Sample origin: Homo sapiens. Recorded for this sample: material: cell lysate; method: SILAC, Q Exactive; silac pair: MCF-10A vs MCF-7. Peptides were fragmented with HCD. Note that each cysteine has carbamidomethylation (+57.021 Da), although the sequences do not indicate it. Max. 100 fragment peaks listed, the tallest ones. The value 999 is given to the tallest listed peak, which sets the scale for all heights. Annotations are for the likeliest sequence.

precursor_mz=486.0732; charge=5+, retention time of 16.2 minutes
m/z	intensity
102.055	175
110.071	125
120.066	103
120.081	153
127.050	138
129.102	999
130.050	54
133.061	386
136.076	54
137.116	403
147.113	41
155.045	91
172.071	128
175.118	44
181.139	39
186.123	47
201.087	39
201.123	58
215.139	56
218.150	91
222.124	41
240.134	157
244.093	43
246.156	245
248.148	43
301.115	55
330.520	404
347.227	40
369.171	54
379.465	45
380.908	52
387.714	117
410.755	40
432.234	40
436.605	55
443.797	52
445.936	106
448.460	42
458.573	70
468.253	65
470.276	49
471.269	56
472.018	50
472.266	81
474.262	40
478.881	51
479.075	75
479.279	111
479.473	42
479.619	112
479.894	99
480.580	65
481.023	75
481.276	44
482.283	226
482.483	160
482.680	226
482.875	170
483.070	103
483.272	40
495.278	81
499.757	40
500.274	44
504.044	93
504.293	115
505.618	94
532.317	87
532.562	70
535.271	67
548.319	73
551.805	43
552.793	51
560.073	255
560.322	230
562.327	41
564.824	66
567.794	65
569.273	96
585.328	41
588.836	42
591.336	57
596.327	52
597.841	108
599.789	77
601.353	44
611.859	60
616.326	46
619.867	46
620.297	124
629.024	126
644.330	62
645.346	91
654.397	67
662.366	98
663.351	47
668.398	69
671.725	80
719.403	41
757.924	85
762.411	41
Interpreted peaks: 102.055 -> Imm-E; 155.045 -> b2-NH3; 172.071 -> b2; 175.118 -> y1; 246.156 -> y2; 301.115 -> b3; 330.520 -> y8^3; 387.714 -> y6^2; 495.278 -> y8^2; 505.618 -> y13^3; 548.319 -> y14^3; 552.793 -> y9^2; 560.322 -> b10-H2O^2; 588.836 -> b11-H2O^2; 591.336 -> y15^3; 597.841 -> b11^2; 629.024 -> y16^3; 645.346 -> y11^2; 671.725 -> y17^3; 719.403 -> b13^2; 757.924 -> y13^2
Likeliest peptide: GNEIKLEKPKGKDSKKERDAR
P(correct): 99%
Competing matches: none close
Mods: none
Error: -4.3 ppm
Share of listed intensity explained: 24%
Cleavages seen: 14 of 20
Protein: Nucleolin (NCL, P19338)
Organism: Homo sapiens
Order not shown by the fragments: G1-N2, P9-K10, S14-K15, K16-D19